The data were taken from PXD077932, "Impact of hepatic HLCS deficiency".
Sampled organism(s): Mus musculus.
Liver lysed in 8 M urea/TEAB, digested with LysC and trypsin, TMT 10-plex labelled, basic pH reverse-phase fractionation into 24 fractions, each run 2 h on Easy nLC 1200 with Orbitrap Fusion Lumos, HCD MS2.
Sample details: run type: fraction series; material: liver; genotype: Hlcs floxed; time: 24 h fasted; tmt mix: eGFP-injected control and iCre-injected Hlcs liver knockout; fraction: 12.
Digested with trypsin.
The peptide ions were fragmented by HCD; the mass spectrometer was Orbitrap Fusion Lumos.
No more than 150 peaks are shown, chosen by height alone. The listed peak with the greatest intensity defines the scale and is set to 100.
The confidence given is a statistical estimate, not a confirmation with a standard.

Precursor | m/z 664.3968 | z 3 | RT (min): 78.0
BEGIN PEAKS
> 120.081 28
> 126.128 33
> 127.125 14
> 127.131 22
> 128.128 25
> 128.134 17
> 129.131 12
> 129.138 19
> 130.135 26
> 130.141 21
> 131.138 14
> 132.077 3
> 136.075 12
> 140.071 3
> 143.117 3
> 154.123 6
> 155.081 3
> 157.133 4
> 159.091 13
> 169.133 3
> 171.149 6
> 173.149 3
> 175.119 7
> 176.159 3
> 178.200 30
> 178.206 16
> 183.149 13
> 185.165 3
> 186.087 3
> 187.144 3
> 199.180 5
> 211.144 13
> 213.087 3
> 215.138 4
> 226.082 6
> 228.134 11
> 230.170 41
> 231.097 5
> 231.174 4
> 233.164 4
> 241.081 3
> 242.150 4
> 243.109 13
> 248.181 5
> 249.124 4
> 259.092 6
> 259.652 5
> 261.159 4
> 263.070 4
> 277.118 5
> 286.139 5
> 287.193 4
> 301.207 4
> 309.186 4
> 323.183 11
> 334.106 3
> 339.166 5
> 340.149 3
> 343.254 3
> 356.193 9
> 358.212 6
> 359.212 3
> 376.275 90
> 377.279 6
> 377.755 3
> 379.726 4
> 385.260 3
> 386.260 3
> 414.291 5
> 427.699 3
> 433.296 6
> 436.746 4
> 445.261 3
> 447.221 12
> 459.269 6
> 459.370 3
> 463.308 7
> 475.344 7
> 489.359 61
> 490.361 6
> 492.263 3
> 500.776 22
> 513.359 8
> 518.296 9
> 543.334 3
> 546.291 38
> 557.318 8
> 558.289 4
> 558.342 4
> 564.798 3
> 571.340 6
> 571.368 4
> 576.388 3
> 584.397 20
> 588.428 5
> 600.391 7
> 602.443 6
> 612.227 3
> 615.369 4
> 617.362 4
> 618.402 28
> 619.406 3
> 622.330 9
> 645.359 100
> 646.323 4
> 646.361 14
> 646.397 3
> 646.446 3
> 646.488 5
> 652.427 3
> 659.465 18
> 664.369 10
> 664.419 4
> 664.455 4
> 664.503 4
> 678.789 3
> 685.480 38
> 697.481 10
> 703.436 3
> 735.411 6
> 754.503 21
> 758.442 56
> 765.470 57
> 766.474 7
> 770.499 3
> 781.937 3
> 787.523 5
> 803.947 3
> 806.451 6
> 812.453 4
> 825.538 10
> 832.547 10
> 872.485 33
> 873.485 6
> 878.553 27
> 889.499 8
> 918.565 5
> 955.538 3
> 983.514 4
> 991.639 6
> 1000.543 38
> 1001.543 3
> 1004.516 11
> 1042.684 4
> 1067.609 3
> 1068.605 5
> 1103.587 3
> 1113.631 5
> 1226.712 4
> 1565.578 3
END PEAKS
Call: (tmt)-GC(cam)VVLNQLLFELK(tmt) (confident)
Modified residues: a TMT 6/10/11-plex tag on the N-terminus, carbamidomethylation on C2 and a TMT 6/10/11-plex tag on K13
Chemical formula: C86[13C]8H157N19[15N]2O23S
Monoisotopic mass: 1990.1691 Da
Share of listed intensity explained: 60%
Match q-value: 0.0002
From protein: Mitochondrial protein C2orf69 homolog (Q9D9H8)
Residues: 246-258
Taxon: Mus musculus
Measured neutral mass: 1990.169 Da
Order not fixed by the main ion series: none
Peak annotations:
ion	m/z
imm(F)	120.08
tag reporter	126.13
tag reporter	127.13
tag reporter	127.13
tag reporter	128.13
tag reporter	128.13
tag reporter	129.13
tag reporter	129.14
tag reporter	130.14
tag reporter	130.14
tag reporter	131.14
int. LN	228.13
intact tag	230.17
intact tag 13C	231.17
int. LF-CO	233.16
int. QL	242.15
int. NQ	243.11
int. FE-CO	249.12
int. LF	261.16
int. FE	277.12
b1	287.19
int. LNQ	356.19
y1	376.28
y1 13C	377.28
b2	447.22
y2	489.36
y2 13C	490.36
a3	518.30
b3	546.29
y3-H2O	600.39
a4	617.36
y3	618.40
y3 13C	619.41
b4	645.36
b4 13C	646.36
b5	758.44
y4	765.47
y4 13C	766.47
b6	872.49
b6 13C	873.49
y5	878.55
b7-NH3	983.51
y6	991.64
b7	1000.54
b7 13C	1001.54
b8	1113.63
b9	1226.71